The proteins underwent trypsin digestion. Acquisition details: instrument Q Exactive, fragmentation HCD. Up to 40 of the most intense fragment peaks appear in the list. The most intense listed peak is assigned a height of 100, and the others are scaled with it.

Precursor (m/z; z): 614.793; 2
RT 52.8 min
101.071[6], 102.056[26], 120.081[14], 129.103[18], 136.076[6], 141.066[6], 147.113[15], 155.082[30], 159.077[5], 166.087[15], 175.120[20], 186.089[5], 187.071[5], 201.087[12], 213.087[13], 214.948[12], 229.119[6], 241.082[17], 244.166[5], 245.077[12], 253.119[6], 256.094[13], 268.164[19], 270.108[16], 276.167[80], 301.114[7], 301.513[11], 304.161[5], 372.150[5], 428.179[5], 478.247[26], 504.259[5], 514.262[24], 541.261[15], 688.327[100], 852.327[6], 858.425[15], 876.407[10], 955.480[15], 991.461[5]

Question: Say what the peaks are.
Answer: y6 = 688.33 | y2 = 276.17 | PG internal = 155.08 | immonium E = 102.06 | y9^2 = 478.25 | y1 = 175.12 | PGL internal = 268.16 | DPG internal = 270.11 | y9 = 955.48 | b6 = 541.26 | y8 = 858.43 | b3-H2O = 256.09 | DP internal = 213.09 | AE internal = 201.09 | ED internal = 245.08 | b2-H2O = 141.07 | b5 = 428.18 | b2 = 159.08

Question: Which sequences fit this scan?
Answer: ASDPGLPAEDTR
Confidence: 99%

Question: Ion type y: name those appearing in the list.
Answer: y1, y2, y6, y8 and y9.

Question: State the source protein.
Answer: Multifunctional protein CAD (CAD, A0A8V0Y085, Gallus gallus), residues 1971 to 1982.

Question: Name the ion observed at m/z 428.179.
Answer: m/z 428.179 is identified as b5, representing the first 5 residues (ASDPG), charge 1+.